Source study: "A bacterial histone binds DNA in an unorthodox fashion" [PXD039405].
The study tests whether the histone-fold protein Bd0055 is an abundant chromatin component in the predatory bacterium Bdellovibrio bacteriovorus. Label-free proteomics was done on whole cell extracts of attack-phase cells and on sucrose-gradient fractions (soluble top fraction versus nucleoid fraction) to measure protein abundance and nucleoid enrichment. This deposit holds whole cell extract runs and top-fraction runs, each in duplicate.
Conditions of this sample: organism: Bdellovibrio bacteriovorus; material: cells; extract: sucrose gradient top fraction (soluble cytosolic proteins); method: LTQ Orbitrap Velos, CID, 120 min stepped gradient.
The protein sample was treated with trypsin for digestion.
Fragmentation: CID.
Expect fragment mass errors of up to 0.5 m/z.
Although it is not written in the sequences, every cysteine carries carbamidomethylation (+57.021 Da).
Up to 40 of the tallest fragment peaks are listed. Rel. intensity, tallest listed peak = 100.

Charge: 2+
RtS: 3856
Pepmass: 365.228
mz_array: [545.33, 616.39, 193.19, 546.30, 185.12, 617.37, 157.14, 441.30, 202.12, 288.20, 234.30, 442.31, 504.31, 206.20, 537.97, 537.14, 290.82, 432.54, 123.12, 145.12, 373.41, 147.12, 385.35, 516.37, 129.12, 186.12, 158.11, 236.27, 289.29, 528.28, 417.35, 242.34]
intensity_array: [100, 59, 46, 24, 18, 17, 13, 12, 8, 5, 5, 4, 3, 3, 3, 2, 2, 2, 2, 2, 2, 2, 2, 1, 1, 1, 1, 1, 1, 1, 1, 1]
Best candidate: IAGDLLK [strong, 85%] / IAGLEVK [very weak, 5%]
Elemental formula: C33H60N8O10
Bonds covered: 3 of 6
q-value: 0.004
Annotation (top candidate): 545.33 y5; 616.39 y6; 546.30 y5+i; 185.12 b2; 617.37 y6+i; 157.14 a2; 147.12 y1